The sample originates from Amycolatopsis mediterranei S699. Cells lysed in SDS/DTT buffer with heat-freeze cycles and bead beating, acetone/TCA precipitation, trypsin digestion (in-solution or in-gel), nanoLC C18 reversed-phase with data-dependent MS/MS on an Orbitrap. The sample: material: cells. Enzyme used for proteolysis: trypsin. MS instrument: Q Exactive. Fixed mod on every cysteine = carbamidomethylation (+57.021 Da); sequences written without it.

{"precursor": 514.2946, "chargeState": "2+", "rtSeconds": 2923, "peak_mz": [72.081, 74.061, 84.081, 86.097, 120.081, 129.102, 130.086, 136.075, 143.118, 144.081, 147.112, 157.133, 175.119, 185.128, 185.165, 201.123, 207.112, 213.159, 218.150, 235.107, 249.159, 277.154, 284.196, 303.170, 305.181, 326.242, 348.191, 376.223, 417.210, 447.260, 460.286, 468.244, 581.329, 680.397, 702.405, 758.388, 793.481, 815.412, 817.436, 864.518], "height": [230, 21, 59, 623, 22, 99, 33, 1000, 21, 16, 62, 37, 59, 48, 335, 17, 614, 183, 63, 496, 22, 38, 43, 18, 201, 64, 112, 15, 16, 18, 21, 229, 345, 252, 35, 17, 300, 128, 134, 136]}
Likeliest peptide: YALVIYSAK, 99%
PTMs: none; Elemental formula: C50H78N10O13; Intensity explained: 92%; Bond coverage: 8 of 8; Source protein: DNA-directed RNA polymerase subunit omega (rpoZ, A0A9R0NVG1); Position in protein: 30-38; Neutral mass: 1026.575 Da; Residues the ladder does not order: none
Annotation: Imm-V 72.081; Imm-K-NH3 84.081; Imm-L/I 86.097; y1-H2O 129.102; y1-NH3 130.086; Imm-Y 136.075; y1 147.112; int(AL-CO) 157.133; int(AL) 185.128; int(LV-CO) 185.165; y2-NH3 201.123; a2 207.112; int(LV) 213.159; y2 218.150; b2 235.107; int(IY-CO) 249.159; int(IY) 277.154; int(ALV) 284.196; y3 305.181; int(LVI) 326.242; b3 348.191; int(VIY) 376.223; b4 447.260; y4 468.244; y5 581.329; y6 680.397; y7 793.481; y8 864.518